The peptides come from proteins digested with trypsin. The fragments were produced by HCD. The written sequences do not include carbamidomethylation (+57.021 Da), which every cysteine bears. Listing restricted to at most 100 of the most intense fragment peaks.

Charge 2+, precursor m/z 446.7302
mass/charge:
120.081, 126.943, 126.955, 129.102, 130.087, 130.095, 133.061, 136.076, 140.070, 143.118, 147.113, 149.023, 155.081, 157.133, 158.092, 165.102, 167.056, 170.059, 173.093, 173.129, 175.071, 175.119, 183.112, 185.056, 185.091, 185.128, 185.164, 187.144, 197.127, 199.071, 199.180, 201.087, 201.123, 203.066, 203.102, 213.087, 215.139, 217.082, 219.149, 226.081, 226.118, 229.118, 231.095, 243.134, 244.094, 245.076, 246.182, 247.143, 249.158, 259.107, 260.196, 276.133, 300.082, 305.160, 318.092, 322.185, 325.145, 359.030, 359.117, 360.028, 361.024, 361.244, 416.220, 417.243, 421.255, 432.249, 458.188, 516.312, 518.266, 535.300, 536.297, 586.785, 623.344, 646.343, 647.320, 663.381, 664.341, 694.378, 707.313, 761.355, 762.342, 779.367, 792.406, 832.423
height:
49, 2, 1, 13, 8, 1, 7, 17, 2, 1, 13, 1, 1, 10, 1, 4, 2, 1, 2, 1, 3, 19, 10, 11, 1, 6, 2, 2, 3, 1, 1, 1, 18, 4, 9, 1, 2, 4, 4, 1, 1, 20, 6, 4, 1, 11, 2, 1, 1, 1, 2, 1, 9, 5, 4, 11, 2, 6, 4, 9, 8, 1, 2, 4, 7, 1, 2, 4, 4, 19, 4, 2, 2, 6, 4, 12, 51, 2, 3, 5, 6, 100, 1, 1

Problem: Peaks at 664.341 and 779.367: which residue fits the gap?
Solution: With a residue mass of 115.027, aspartate (D) matches the gap of 115.026.

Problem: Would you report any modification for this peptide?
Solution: No, there is none to report.

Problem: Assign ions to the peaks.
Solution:
mz,ion
175.12,y1 +R
322.19,y2 +F
421.26,y3 +V
535.30,y4 +N
664.34,y5 +E
779.37,y6 +D
229.12,b2 +ID
158.09,y1-NH3
305.16,y2-NH3
647.32,y5-NH3
761.36,y6-H2O
762.34,y6-NH3
201.12,a2
217.08,internal DE-CO
219.15,internal VF-CO
226.08,internal EN-H2O
244.09,internal EN
245.08,internal DE
247.14,internal VF
359.12,internal DEN
458.19,internal DENV
120.08,immonium F

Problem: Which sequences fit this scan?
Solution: IDENVFR
Conf.: 99%
Competing matches: nothing close

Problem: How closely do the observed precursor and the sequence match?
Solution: Computed m/z 446.7298, giving +0.9 ppm error.

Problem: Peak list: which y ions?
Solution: y1, y2, y3, y4, y5 and y6.

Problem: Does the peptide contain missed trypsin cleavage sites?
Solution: No.